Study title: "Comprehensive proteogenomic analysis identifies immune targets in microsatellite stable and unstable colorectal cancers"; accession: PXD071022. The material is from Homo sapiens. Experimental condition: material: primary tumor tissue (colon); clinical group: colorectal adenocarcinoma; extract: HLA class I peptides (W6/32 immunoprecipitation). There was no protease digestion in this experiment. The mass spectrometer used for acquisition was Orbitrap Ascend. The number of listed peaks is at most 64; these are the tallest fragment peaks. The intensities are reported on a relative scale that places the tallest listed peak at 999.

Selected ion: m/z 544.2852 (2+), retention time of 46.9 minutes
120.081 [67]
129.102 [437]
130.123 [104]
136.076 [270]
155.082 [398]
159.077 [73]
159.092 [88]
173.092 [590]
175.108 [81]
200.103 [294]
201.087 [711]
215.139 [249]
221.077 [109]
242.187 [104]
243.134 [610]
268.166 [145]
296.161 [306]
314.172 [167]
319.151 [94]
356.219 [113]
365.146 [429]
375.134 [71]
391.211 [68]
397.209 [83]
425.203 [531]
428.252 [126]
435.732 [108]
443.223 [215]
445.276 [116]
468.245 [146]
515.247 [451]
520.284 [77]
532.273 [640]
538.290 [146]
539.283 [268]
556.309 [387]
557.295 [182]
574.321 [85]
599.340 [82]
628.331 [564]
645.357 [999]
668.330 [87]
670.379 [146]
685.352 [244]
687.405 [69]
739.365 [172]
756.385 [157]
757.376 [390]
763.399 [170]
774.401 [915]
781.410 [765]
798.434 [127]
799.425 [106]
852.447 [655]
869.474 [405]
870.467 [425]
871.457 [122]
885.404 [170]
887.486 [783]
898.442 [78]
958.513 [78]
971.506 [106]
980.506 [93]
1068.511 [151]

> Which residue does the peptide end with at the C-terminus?
The residue is alanine (A).

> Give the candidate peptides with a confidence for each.
EALELKDAQA (confidence 0.99)

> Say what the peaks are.
173.092 a2; 200.103 y2-H2O; 201.087 b2; 215.139 internal LE-CO; 242.187 internal LK; 243.134 internal LE; 296.161 b3-H2O; 314.172 b3; 356.219 internal LEL; 391.211 b7-H2O++; 425.203 b4-H2O; 428.252 internal LKDA; 435.732 b8++; 443.223 internal KDAQ; 515.247 y5-NH3; 532.273 y5; 538.290 b5-H2O; 628.331 y6-NH3; 645.357 y6; 756.385 y7-H2O; 757.376 y7-NH3; 774.401 y7; 781.410 b7-H2O; 799.425 b7; 852.447 b8-H2O; 869.474 y8-H2O; 870.467 b8; 887.486 y8; 958.513 y9; 980.506 b9-H2O